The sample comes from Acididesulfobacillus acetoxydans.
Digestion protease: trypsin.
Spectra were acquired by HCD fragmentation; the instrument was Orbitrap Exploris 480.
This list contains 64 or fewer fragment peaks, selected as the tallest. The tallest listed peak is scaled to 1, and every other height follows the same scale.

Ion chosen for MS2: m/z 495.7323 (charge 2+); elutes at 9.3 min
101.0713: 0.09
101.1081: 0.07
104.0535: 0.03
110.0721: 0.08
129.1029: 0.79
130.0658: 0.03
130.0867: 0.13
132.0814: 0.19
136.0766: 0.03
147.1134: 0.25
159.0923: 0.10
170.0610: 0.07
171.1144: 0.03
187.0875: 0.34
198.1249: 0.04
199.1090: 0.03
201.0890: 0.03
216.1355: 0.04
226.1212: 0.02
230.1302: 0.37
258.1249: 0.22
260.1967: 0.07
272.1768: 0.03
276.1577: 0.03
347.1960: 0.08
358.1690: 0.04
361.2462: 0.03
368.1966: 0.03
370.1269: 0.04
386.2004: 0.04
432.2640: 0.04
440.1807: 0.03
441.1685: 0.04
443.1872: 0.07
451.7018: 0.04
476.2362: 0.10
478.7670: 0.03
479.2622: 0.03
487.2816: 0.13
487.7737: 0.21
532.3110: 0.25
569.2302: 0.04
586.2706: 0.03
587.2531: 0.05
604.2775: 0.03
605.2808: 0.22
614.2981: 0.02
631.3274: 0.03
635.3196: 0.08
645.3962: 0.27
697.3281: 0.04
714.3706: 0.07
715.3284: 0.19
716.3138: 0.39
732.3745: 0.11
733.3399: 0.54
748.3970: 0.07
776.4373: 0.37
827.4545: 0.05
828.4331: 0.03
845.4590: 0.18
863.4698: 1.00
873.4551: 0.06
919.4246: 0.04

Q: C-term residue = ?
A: Lysine, i.e. K.

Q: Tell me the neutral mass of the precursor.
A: 989.450 Da, where the mass equals 2 times (m/z − 1.00728).

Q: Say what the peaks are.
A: 147.1134 is y1 +K | 276.1577 is y2 +E | 347.1960 is y3 +A | 476.2362 is y4 +E | 605.2808 is y5 +E | 733.3399 is y6 +Q | 919.4246 is y7 +W | 258.1249 is b2 +AW | 129.1029 is y1-H2O | 130.0867 is y1-NH3 | 715.3284 is y6-H2O | 716.3138 is y6-NH3 | 358.1690 is y6-H2O^2 | 451.7018 is y7-NH3^2 | 230.1302 is a2 | 101.0713 is imm. Q | 101.1081 is imm. K | 159.0923 is imm. W

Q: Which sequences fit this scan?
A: AWQEEAEK - high
Probably mixed in: KSMIGNTLK/2 at m/z 496.28, with 216.1355 is b2 | 260.1967 is y2 | 361.2462 is y3 | 532.3110 is y5 | 631.3274 is b6 | 645.3962 is y6 | 732.3745 is b7 | 776.4373 is y7 | 845.4590 is b8 | 863.4698 is y8